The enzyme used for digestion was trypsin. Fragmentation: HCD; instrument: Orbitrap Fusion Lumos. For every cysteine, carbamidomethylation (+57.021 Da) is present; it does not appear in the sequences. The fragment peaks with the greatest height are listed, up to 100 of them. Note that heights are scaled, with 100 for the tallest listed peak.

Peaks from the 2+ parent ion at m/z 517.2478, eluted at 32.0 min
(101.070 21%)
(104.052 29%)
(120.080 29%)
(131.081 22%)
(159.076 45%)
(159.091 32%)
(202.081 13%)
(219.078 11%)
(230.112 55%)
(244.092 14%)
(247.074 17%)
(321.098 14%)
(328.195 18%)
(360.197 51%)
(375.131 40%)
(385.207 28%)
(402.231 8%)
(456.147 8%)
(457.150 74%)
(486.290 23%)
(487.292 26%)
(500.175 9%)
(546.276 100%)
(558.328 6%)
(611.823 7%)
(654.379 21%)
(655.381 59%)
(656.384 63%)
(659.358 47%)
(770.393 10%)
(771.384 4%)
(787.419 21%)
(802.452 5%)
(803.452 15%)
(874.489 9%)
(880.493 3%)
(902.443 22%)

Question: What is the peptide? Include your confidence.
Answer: MDQLWANR [very strong]

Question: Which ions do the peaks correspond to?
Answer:
101.070	Imm-Q
104.052	Imm-M
159.091	Imm-W
219.078	a2+
247.074	b2+
360.197	y3+
375.131	b3+
546.276	y4+
659.358	y5+
770.393	y6-NH3+
787.419	y6+
902.443	y7+

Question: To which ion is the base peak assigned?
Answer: m/z: 546.276 | Ion: y4+ | Description: the last 4 residues (WANR), charge 1+

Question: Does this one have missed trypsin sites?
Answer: None.

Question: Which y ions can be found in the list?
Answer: y3, y4, y5, y6 and y7.